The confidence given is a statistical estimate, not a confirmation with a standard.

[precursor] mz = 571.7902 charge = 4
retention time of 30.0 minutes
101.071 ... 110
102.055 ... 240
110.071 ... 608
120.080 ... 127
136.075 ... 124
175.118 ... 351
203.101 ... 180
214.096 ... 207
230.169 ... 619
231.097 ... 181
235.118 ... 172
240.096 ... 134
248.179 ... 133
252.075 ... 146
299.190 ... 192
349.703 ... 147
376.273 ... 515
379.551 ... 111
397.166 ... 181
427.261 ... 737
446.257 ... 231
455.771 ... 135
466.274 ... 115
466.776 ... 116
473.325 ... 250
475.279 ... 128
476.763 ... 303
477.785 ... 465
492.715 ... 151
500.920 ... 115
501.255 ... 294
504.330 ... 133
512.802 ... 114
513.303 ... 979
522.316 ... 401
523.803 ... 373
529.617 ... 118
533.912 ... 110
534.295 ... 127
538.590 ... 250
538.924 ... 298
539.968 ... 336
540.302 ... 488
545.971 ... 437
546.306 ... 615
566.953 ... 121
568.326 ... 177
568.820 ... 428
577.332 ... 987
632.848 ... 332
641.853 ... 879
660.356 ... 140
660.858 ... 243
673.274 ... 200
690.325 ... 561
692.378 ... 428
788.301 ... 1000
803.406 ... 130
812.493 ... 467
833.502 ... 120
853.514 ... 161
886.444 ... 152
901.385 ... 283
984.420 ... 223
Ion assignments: y1 +R (175.118), y5 (853.514), y5 2+ (427.261), y6 2+ +T (477.785), y7 2+ +A (513.303), y8 2+ +Q (577.332), y9 2+ +E (641.853), y10 2+ +T (692.378), b1 +(tmt)-S(ph) (397.166), b3 +FE (673.274), b4 +D (788.301), b5 +L (901.385), y8-H2O 2+ (568.326), y8-NH3 2+ (568.820), y9-H2O 2+ (632.848), b2-H3PO4 (446.257), b4-H3PO4 (690.325), b5-H3PO4 (803.406), b6-H2O (984.420), internal TE-CO (203.101), internal TE (231.097), imm Q (101.071), imm E (102.055), imm H (110.071), imm F (120.080), tag ion (230.169)
Sequence: (tmt)-S(ph)FEDLTEQATPSHK(tmt)R - very high, 99%
Modifications: a TMT 6/10/11-plex tag on the N-terminus, phosphorylation on S1 and a TMT 6/10/11-plex tag on K14
Molecular formula: C90[13C]8H157N24[15N]2O34P
Precursor error: +0.6 ppm
Matched intensity: 56%
From protein: A disintegrin and metalloproteinase domain 17a (adam17a, Q6PFU9)
Residues: 813-827
Organism: Danio rerio
Neutral mass: 2283.132 Da
Stretches of unproven order: F2-E3, P11-K14

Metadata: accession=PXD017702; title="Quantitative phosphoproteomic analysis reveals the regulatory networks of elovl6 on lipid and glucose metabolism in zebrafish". The sample was sourced from Danio rerio. Experimental condition: material: liver; extract: IMAC phosphopeptide enrichment; tmt mix: wild type and elovl6 knockout livers. Enzyme: trypsin. Data were collected with HCD fragmentation on Q Exactive Plus.